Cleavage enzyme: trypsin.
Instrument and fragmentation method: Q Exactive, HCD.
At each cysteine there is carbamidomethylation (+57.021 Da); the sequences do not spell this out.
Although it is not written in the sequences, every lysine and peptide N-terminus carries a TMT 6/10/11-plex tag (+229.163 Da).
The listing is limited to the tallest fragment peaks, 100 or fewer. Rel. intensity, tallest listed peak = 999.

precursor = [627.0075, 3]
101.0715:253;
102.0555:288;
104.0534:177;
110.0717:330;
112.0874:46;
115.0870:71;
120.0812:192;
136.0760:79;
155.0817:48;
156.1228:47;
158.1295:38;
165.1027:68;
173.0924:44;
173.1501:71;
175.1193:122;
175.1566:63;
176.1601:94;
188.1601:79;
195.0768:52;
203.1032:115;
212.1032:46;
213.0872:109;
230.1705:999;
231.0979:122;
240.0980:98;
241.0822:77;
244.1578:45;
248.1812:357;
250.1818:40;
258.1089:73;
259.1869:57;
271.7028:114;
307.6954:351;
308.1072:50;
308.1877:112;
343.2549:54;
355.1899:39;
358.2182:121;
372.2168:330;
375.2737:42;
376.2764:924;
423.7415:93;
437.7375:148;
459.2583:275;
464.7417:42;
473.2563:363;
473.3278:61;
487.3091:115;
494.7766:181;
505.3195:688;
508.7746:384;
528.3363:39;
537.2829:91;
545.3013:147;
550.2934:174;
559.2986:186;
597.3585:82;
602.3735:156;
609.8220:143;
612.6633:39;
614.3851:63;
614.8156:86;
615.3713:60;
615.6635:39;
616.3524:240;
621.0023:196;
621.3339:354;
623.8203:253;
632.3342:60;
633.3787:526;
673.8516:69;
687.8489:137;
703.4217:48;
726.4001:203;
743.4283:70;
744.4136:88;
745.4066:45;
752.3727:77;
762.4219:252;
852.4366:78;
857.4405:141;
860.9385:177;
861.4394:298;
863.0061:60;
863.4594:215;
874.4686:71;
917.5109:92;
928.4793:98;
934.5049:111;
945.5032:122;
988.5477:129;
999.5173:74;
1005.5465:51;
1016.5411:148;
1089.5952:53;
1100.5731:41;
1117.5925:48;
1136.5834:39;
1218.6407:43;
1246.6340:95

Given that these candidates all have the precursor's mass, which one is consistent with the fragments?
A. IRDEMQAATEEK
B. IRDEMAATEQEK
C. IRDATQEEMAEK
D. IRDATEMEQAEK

B: IRDEMAATEQEK. Matching the b and y ions to the spectrum gives 15 for A, 25 for B, 8 for C and 8 for D.

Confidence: very strong, 99%
Annotation: 101.0715 Q immonium | 102.0555 E immonium | 104.0534 M immonium | 112.0874 R-NH3 immonium | 155.0817 int. AT-H2O | 173.0924 int. AT | 203.1032 int. TE-CO | 213.0872 int. TE-H2O | 230.1705 tag ion | 231.0979 int. TE | 240.0980 int. EQ-H2O | 244.1578 y2-H2O++ | 250.1818 b2++ | 258.1089 int. EQ | 307.6954 b3++ | 308.1877 y3-H2O++ | 343.2549 b1 | 372.2168 b4++ | 376.2764 y1 | 437.7375 b5++ | 464.7417 b6-NH3++ | 473.2563 b6++ | 487.3091 y2-H2O | 505.3195 y2 | 508.7746 b7++ | 550.2934 b8-H2O++ | 559.2986 b8++ | 597.3585 b3-NH3 | 614.3851 b3 | 614.8156 b9-H2O++ | 615.3713 y3-H2O | 616.3524 y3-NH3 | 621.0023 parent-H2O+++ | 621.3339 parent-NH3+++ | 623.8203 b9++ | 633.3787 y3 | 687.8489 b10++ | 726.4001 b4-NH3 | 743.4283 b4 | 744.4136 y4-H2O | 752.3727 b11++ | 762.4219 y4 | 857.4405 b5-NH3 | 874.4686 b5 | 917.5109 a6 | 928.4793 b6-NH3 | 934.5049 y6 | 945.5032 b6 | 988.5477 a7 | 999.5173 b7-NH3 | 1005.5465 y7 | 1016.5411 b7 | 1089.5952 a8 | 1100.5731 b8-NH3 | 1117.5925 b8 | 1136.5834 y8 | 1218.6407 a9 | 1246.6340 b9